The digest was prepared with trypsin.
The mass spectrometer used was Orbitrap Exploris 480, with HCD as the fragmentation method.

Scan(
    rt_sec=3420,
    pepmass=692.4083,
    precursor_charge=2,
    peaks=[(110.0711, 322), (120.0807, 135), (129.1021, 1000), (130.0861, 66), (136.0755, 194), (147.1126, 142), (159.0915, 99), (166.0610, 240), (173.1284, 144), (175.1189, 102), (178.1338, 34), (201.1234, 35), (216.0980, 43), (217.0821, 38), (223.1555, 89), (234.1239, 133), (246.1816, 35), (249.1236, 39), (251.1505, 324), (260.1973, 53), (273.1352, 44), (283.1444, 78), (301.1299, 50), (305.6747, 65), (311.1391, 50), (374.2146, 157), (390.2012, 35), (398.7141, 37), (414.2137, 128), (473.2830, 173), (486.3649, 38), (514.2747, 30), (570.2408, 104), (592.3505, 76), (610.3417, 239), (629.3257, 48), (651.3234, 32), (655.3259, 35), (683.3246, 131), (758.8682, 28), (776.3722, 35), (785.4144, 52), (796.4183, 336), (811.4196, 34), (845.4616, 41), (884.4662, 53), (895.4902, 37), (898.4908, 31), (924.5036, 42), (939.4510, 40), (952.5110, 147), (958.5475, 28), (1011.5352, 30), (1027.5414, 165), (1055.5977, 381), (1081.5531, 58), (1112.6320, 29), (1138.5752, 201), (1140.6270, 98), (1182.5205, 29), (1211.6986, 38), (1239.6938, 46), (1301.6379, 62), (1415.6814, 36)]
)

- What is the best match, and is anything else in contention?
  SIKPIDEDIIIK [high]

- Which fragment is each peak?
  y1-H2O at 129.10, y9 at 1055.60, a2 at 173.13, y1 at 147.11, y10^2+ at 592.35, y1-NH3 at 130.09, y2 at 260.20, y7 at 845.46, y4 at 486.36, b2 at 201.12, b9 at 1011.54, y8 at 958.55

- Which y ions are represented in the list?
  y1, y2, y4, y7, y8, y9 and y10.